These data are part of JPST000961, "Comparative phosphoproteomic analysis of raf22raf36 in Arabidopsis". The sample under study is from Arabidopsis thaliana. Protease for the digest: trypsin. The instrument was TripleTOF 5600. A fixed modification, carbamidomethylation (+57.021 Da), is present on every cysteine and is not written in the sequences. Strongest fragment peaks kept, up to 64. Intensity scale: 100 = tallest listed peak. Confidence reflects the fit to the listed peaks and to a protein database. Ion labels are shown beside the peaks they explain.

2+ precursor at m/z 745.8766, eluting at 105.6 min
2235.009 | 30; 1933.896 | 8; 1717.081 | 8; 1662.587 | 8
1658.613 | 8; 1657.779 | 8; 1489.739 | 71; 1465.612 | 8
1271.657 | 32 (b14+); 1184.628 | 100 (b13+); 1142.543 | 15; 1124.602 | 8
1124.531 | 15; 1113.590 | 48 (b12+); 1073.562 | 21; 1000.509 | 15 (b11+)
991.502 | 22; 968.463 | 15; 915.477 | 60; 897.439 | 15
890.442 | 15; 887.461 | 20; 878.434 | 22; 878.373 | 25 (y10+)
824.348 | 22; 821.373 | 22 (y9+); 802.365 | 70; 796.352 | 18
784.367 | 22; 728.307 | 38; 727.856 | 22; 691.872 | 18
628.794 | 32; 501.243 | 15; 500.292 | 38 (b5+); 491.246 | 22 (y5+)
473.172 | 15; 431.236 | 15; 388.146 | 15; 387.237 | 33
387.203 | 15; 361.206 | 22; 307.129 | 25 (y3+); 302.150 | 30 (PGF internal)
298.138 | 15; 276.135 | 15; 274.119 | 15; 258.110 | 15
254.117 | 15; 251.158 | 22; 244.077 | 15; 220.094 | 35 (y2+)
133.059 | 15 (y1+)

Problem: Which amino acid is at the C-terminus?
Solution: The residue is asparagine (N).

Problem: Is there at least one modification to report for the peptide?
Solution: No, none.

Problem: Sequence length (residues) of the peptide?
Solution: It has 16 residues.

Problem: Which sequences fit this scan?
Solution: VVPGFLGGSADLASSN (confidence 99%)

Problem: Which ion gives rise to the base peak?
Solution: Assignment for m/z 1184.628: b13+, i.e. the first 13 residues (VVPGFLGGSADLA), charge 1+.

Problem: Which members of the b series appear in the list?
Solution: b5, b11, b12, b13 and b14.

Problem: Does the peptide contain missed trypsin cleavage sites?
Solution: Missed sites: 0.

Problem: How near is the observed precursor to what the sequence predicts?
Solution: The calculated m/z equals 745.8779; accordingly, the error equals -1.8 ppm.